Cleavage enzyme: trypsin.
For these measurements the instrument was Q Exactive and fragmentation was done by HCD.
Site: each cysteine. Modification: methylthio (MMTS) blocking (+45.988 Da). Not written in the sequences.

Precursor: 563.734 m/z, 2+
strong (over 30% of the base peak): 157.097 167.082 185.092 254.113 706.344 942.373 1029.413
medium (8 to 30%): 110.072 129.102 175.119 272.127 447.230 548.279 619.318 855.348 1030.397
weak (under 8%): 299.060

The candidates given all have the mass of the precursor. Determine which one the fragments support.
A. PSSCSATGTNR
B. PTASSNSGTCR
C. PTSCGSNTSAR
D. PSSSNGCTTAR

Answer: A

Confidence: 0.99
Fragment matches: 157.097 = a2, 185.092 = b2, 1029.413 = y10, 706.344 = y7, 942.373 = y9, 254.113 = b3-18, 167.082 = b2-18, 619.318 = y6, 175.119 = y1, 855.348 = y8, 548.279 = y5, 447.230 = y4, 272.127 = b3